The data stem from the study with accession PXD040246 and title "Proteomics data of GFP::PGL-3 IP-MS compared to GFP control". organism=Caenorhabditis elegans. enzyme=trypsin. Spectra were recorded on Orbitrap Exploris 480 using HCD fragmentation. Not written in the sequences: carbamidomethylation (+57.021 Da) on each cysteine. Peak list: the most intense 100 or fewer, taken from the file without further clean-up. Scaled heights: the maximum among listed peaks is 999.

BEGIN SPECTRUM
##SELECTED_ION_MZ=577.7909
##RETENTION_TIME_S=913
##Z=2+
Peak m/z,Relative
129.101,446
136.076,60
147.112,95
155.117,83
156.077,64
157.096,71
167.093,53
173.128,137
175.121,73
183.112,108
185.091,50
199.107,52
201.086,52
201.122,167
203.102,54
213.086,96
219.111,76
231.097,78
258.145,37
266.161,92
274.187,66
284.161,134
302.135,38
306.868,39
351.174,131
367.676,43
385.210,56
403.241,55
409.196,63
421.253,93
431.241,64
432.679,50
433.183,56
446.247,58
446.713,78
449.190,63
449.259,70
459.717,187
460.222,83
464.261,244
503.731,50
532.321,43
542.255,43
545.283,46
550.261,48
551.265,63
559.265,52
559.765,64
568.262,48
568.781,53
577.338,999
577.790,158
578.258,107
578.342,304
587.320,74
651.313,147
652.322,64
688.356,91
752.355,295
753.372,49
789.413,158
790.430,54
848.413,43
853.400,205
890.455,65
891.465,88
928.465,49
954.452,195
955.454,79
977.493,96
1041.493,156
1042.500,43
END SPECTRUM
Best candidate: LSTTTTM[Oxidation]EVR [almost certain]
Chemical formula: C46H83N13O19S | Theoretical neutral mass: 1153.5649 Da | Share of listed intensity explained: 33%
Peak labels:
y1	175.12
y2	274.19
y4	550.26
y5	651.31
y7	853.40
y8	954.45
y9	1041.49
b2	201.12
b7	752.36
y6-18(2+)	367.68
y7-64	789.41
y8-64	890.46
y9-64	977.49
b2-18	183.11
b3-18	284.16
b4-18	385.21
a2	173.13
precursor-18(2+)	568.78
precursor(2+)	577.79
y5 13C	652.32
y8 13C	955.45
y9 13C	1042.50